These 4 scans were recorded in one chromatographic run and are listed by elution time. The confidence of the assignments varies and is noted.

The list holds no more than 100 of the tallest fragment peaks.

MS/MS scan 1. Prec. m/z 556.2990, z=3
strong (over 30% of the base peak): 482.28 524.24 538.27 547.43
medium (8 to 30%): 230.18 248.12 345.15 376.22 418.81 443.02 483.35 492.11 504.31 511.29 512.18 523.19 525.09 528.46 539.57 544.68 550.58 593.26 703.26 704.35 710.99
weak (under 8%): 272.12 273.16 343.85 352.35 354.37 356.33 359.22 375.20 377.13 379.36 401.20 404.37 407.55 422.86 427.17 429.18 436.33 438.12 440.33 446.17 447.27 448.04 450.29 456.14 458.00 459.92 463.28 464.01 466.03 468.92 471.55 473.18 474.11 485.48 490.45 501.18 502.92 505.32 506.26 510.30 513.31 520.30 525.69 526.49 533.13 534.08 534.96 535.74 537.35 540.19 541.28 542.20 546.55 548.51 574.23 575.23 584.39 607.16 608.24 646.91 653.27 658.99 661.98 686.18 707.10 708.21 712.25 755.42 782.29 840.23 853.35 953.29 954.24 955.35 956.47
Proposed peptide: (tmt)-AQQEQAAHQASLR
How sure: 45%
Assignments: [(375.20, "y3"), (482.28, "y9-H2O²⁺"), (538.27, "b8-H2O²⁺"), (547.43, "b8²⁺"), (550.58, "precursor-H2O³⁺"), (956.47, "b7")]

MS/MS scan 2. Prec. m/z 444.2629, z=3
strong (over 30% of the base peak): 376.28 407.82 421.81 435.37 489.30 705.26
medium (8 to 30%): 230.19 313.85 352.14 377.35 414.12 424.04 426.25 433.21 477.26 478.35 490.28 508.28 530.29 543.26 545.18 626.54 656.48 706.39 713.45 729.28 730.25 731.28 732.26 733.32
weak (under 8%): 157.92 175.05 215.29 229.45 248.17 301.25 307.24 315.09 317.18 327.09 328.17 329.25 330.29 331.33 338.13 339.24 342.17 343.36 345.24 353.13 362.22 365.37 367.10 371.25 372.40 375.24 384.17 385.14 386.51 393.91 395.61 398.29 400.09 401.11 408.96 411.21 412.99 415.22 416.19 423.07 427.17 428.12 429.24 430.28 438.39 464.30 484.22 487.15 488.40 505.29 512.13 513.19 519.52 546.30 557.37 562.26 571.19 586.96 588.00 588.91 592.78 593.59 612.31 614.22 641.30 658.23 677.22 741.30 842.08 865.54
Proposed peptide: unidentified

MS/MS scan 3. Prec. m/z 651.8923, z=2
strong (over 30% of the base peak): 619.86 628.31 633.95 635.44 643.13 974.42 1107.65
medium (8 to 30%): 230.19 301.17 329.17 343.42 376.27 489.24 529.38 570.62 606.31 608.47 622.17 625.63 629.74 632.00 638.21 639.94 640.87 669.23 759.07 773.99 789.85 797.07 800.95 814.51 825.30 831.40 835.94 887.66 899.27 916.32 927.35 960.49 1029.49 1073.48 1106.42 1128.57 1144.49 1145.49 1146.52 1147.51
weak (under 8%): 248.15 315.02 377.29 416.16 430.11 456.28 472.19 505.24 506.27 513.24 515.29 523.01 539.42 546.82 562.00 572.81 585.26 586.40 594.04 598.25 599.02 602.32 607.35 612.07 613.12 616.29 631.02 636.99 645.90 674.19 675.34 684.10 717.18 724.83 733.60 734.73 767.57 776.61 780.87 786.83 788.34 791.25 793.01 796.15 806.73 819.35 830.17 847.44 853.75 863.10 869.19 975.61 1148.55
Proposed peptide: (tmt)-VSLVC(cam)QIVR
How sure: 95%
Assignments: [(301.17, "a1"), (329.17, "b1"), (416.16, "b2"), (515.29, "y4"), (529.38, "b3"), (628.31, "b4"), (643.13, "precursor-H2O²⁺"), (675.34, "y5"), (788.34, "b5"), (916.32, "b6"), (974.42, "y8"), (975.61, "y8 M+1"), (1029.49, "b7"), (1128.57, "b8")]

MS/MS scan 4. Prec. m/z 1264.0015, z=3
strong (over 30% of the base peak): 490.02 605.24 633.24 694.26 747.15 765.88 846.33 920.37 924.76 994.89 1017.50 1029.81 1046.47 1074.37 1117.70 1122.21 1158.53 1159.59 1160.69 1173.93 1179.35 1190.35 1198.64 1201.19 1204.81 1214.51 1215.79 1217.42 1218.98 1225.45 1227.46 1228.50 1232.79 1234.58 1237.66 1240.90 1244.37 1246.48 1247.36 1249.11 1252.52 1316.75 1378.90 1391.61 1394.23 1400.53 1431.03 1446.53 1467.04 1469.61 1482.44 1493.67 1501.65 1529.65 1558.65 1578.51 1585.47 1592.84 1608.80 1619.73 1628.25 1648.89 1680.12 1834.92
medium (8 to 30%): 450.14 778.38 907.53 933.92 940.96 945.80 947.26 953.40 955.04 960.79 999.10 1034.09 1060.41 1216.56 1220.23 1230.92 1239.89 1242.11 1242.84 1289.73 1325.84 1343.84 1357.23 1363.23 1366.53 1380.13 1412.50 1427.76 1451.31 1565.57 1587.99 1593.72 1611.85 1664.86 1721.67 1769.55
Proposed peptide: unidentified

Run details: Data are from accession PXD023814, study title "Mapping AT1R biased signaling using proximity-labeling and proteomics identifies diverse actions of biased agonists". The sample was sourced from Homo sapiens. Sample details: material: cells (streptavidin-enriched proximity-labeled proteins); genotype: doxycycline-inducible AT1R-APEX overexpression; extract: biotin-streptavidin enrichment; method: TMT multiplexed labeling, Orbitrap. The peptides result from digestion with trypsin. Ion dissociation was performed by CID. Fragment tolerance: 0.5 m/z.